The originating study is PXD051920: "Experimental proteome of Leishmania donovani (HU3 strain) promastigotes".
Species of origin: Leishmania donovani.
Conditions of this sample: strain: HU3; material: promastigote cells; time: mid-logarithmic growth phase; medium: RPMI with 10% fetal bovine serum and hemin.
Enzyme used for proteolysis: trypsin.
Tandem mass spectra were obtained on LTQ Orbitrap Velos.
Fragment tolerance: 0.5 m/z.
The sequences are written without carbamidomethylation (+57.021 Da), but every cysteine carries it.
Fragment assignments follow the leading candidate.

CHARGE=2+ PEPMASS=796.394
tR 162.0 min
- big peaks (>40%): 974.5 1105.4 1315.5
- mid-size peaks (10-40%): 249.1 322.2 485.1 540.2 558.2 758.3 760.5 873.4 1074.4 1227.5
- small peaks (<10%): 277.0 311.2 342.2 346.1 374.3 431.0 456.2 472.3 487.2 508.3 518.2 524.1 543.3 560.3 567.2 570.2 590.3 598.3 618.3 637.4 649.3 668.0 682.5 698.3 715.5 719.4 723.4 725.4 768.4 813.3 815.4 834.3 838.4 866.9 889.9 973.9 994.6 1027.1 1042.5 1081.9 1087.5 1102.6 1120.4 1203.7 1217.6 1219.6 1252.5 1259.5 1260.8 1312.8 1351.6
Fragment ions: 322.2: y2 +FR, 485.1: y3 +Y, 598.3: y4 +L, 758.3: y5 +C, 873.4: y6 +D, 974.5: y7 +T, 1105.4: y8 +M, 1315.5: y10 +PI, 277.0: b2 +LY, 374.3: b3 +P, 487.2: b4 +I, 618.3: b5 +M, 719.4: b6 +T, 834.3: b7 +D, 994.6: b8 +C, 1087.5: y8-H2O, 1252.5: b10-H2O, 249.1: a2, 346.1: a3, 590.3: a5
First choice: LYPIMTDCLYFR
Posterior probability: 0.99
Calculated monoisotopic mass: 1590.7575 Da | Explained intensity: 60% | Residues whose order the peaks leave open: L1-Y2, F11-R12